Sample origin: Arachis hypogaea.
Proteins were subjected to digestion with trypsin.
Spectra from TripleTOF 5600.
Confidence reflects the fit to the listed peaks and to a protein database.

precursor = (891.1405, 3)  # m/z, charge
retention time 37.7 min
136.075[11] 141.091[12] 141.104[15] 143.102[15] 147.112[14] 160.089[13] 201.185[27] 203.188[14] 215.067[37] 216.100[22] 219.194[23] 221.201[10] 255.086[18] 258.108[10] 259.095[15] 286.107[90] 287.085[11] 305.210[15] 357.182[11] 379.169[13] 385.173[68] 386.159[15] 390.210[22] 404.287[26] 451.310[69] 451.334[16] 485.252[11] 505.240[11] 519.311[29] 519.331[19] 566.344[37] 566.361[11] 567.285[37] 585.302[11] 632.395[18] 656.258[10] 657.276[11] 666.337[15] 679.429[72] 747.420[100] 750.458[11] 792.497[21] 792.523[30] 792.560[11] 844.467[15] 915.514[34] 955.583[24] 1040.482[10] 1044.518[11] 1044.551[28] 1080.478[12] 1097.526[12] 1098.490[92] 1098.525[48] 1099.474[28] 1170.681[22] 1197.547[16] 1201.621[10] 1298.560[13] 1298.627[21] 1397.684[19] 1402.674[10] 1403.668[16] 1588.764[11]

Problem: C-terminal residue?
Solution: K (lysine).

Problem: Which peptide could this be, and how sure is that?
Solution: [+304.2054]-VDIDPAEQDDVSQYLLDK[+304.2054] [0.99]

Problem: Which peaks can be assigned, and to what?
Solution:
* 451.310 = y1
* 566.344 = y2
* 679.429 = y3
* 792.523 = y4
* 955.583 = y5
* 1170.681 = y7
* 404.287 = b1
* 519.311 = b2
* 632.395 = b3
* 747.420 = b4
* 844.467 = b5
* 915.514 = b6
* 1044.551 = b7
* 1402.674 = b10
* 1588.764 = b12
* 656.258 = int(PAEQDD)
* 136.075 = Y immonium
* 1403.668 = b10+i

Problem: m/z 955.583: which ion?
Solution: The signal at m/z 955.583 is annotated y5: the last 5 residues (YLLDK), charge 1+.

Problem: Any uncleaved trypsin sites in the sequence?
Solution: None were missed.

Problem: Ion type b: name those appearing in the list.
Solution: b1, b2, b3, b4, b5, b6, b7, b10 and b12.